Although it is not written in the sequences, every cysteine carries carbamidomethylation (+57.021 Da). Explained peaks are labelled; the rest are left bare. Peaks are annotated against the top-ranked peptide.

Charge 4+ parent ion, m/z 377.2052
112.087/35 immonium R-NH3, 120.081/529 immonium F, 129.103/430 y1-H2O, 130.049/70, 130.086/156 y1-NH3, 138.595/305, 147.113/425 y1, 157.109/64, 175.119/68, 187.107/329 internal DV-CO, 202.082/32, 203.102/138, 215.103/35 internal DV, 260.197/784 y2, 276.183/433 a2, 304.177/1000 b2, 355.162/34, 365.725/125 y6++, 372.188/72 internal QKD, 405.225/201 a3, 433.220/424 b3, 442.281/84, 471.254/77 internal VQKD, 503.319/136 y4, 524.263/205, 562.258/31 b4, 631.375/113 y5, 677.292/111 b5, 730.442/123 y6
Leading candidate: RFEEDVVQKDIK (0.99)
Modified residues: none; Formula: C66H108N18O22; Mass error: +2.1 ppm; Intensity explained: 85%; Backbone bonds with an ion: 9 of 11; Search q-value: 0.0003; Species: Pseudomonas putida; Observed mass: 1504.792 Da; Stretches of unproven order: R1-F2, K9-D10

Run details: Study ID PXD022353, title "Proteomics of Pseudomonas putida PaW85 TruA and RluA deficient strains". The biological source of the sample is Pseudomonas putida KT2440. Experimental condition: strain: PaW85 (KT2440 isogenic); material: whole cells; genotype: rluA deletion; medium: M9 glucose + casamino acids; time: mid-log phase. Protein cleavage by trypsin. The peptides were measured on LTQ Orbitrap XL.